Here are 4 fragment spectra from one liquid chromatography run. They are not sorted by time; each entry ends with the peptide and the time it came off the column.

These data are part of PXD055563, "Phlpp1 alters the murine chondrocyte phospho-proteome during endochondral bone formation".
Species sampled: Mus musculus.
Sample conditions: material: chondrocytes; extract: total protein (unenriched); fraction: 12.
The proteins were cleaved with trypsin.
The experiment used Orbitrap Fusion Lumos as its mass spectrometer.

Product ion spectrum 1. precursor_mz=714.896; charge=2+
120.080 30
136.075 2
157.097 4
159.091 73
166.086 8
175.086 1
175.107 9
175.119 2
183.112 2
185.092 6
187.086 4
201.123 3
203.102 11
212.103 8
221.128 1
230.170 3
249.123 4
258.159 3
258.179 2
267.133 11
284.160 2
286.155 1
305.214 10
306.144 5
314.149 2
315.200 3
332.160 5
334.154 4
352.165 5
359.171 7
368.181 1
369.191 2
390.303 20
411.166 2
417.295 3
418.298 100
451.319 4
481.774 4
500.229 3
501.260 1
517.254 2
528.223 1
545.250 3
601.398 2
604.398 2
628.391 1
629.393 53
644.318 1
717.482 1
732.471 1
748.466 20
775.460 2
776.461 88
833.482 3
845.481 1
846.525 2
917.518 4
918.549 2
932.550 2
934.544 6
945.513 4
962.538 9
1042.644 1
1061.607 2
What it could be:
1. (+304.21)-IPNFWVTTF | 0.99
Identified fragments:
* 120.080 = Imm-F
* 159.091 = Imm-W
* 166.086 = y1
* 175.107 = internal-TT-CO
* 183.112 = internal-VT-H2O
* 185.092 = internal-TT-H2O
* 201.123 = internal-VT
* 203.102 = internal-TT
* 212.103 = internal-PN
* 249.123 = y2-H2O
* 258.159 = internal-WV-CO
* 267.133 = y2
* 286.155 = internal-WV
* 305.214 = intact tag
* 334.154 = internal-FW
* 359.171 = internal-PNF
* 368.181 = y3
* 390.303 = a1
* 418.298 = b1
* 545.250 = internal-PNFW
* 601.398 = a3
* 629.393 = b3
* 644.318 = internal-PNFWV
* 748.466 = a4
* 776.461 = b4
* 934.544 = a5
* 945.513 = b5-NH3
* 962.538 = b5
* 1061.607 = b6
RT: 130.6 min

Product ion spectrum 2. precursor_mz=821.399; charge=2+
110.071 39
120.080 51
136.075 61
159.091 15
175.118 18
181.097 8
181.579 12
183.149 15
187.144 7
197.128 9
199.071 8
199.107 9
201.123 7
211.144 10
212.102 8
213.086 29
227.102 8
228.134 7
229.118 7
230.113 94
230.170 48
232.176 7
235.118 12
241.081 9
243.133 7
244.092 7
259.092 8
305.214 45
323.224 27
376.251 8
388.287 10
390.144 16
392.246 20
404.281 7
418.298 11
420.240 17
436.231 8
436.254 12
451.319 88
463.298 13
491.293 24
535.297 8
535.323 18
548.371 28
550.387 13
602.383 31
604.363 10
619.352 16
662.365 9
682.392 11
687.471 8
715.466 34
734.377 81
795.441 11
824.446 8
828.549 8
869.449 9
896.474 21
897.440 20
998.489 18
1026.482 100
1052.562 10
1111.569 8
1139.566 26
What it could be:
1. (+304.21)-WQDYELLC(+57.02)PN | 0.99
Identified fragments:
* 136.075 = Imm-Y
* 159.091 = Imm-W
* 212.102 = y2-H2O
* 213.086 = y2-NH3
* 230.113 = y2
* 305.214 = intact tag
* 390.144 = y3
* 463.298 = a1
* 491.293 = b1
* 619.352 = b2
* 734.377 = b3
* 869.449 = a4
* 897.440 = b4
* 998.489 = a5
* 1026.482 = b5
* 1111.569 = a6
* 1139.566 = b6
RT: 104.2 min

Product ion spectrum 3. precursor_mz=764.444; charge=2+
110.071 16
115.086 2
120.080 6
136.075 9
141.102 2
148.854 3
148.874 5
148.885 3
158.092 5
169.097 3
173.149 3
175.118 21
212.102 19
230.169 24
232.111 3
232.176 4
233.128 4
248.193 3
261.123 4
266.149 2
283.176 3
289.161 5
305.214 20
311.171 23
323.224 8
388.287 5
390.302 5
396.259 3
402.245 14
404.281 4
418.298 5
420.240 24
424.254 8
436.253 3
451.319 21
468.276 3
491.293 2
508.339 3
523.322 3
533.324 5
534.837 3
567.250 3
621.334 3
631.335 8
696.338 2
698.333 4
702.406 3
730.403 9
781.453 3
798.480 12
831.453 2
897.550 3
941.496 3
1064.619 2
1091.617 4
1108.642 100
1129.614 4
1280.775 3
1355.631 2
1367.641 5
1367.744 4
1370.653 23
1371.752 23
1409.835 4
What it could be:
1. (+304.21)-DPNVPNVIVTR | 0.99
Identified fragments:
* 158.092 = y1-NH3
* 175.118 = y1
* 305.214 = intact tag
* 311.171 = internal-PNV
* 420.240 = b1
* 424.254 = internal-PNVI
* 523.322 = internal-PNVIV
* 621.334 = internal-PNVPNV
* 631.335 = b3
* 702.406 = a4
* 730.403 = b4
* 781.453 = y7-NH3
* 798.480 = y7
* 897.550 = y8
* 941.496 = b6
* 1091.617 = y10-NH3
* 1108.642 = y10
RT: 72.2 min

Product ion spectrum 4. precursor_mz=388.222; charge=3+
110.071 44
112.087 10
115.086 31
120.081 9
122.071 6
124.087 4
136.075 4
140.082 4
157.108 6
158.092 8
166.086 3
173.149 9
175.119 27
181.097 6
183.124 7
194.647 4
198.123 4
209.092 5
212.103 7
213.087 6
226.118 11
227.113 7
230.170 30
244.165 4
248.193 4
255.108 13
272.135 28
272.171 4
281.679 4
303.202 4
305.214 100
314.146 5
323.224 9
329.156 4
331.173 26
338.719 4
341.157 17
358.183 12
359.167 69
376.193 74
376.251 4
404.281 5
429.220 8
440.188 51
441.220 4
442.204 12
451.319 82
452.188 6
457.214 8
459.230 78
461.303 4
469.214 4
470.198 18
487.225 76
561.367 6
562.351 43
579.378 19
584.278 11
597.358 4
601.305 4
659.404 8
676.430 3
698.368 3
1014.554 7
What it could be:
1. RDSQPQK(+304.21) | 0.99
Identified fragments:
* 112.087 = Imm-R-NH3
* 255.108 = b2-NH3
* 272.135 = b2
* 281.679 = y2-NH3(2+)
* 305.214 = intact tag
* 331.173 = a3
* 338.719 = y3(2+)
* 341.157 = b3-H2O
* 359.167 = b3
* 451.319 = y1
* 459.230 = a4
* 469.214 = b4-H2O
* 470.198 = b4-NH3
* 487.225 = b4
* 561.367 = y2-H2O
* 562.351 = y2-NH3
* 579.378 = y2
* 584.278 = b5
* 659.404 = y3-NH3
* 676.430 = y3
RT: 15.5 min